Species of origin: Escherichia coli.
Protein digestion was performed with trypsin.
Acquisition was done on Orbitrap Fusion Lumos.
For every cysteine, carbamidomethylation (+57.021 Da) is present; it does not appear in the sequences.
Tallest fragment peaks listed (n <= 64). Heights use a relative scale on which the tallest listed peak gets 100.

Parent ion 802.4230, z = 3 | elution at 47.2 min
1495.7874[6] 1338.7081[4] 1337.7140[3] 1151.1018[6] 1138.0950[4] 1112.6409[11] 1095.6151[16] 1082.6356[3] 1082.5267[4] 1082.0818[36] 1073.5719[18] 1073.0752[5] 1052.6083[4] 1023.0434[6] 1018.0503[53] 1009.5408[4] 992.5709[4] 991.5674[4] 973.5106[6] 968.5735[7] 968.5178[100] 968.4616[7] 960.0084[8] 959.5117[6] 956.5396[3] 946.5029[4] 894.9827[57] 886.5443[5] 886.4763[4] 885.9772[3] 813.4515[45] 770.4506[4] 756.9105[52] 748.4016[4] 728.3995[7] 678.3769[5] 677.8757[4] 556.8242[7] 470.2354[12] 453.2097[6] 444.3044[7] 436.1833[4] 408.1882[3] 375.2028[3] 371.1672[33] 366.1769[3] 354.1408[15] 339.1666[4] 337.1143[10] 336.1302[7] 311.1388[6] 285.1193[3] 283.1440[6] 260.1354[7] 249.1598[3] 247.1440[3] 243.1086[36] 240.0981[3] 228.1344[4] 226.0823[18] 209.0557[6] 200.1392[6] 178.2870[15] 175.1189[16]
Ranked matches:
* NQQVFYIGTNQPEVLTEIRR (prob. 99%)
Chemical formula: C106H169N31O33 | Theoretical neutral mass: 2404.2499 Da | Precursor mass error: -1.1 ppm | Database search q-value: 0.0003 | Protein's organism: Escherichia coli | Precursor neutral mass: 2404.247 Da | Stretches of unproven order: N1-Q2, N10-Q11, P12-E13, V14-E17, I18-R19
Explained peaks: 175.1189 y1; 200.1392 internal QV-CO; 226.0823 b2-NH3; 228.1344 internal QV; 243.1086 b2; 247.1440 internal VF; 283.1440 internal FY-CO; 311.1388 internal FY; 354.1408 b3-NH3; 371.1672 b3; 375.2028 internal QVF; 444.3044 y3; 453.2097 b4-NH3; 470.2354 b4; 556.8242 y9(2+); 677.8757 y11(2+); 678.3769 y11(2+) iso1; 728.3995 y12(2+); 748.4016 y13-NH3(2+); 756.9105 y13(2+); 770.4506 y6-NH3; 813.4515 y14(2+); 885.9772 y15-H2O(2+); 886.4763 y15-NH3(2+); 886.5443 y7; 894.9827 y15(2+); 959.5117 y16-H2O(2+); 960.0084 y16-NH3(2+); 968.5178 y16(2+); 1009.5408 y17-NH3(2+); 1018.0503 y17(2+); 1073.0752 y18-H2O(2+); 1073.5719 y18-NH3(2+); 1082.0818 y18(2+); 1095.6151 y9-NH3; 1112.6409 y9; 1337.7140 y11-NH3; 1338.7081 y11-NH3 iso1; 1495.7874 y13-NH3